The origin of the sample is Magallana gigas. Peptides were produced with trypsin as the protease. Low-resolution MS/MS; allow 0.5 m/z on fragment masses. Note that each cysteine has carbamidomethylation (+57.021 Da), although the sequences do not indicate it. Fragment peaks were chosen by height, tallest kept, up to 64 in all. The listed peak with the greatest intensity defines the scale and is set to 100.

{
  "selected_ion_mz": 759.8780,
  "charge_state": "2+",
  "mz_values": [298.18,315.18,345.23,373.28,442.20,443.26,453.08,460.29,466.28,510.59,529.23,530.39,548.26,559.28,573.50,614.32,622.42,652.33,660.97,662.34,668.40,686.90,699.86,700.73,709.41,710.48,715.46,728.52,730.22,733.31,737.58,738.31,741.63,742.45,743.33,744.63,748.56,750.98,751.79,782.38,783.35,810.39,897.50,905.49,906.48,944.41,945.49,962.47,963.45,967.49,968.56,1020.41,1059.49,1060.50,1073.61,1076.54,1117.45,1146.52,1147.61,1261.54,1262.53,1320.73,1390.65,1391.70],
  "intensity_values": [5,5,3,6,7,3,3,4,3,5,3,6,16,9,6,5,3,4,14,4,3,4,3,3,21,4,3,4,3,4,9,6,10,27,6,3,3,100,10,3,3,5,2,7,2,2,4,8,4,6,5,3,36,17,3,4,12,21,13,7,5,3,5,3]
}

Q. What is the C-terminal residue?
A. Arginine, symbol R.

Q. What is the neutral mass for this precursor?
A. First m/z − 1.00728, then × 2: 1517.741 Da.

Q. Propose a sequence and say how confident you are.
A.
- KEDSPGPVGSVYQR, almost certain

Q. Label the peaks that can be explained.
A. 466.28: y3 +YQR; 652.33: y5 +SV; 709.41: y6 +G; 905.49: y8 +PV; 962.47: y9 +G; 1059.49: y10 +P; 530.39: y10 2+; 1146.52: y11 +S; 1261.54: y12 +D; 1390.65: y13 +E; 373.28: b3 +KED; 460.29: b4 +S; 614.32: b6 +PG; 810.39: b8 +PV; 548.26: y4-NH3; 944.41: y9-H2O; 945.49: y9-NH3; 442.20: b4-H2O; 345.23: a3; 529.23: a5; 782.38: a8; 750.98: p-H2O 2+; 710.48: y6 M+1; 906.48: y8 M+1; 963.45: y9 M+1; 1060.50: y10 M+1; 1147.61: y11 M+1; 1262.53: y12 M+1; 1391.70: y13 M+1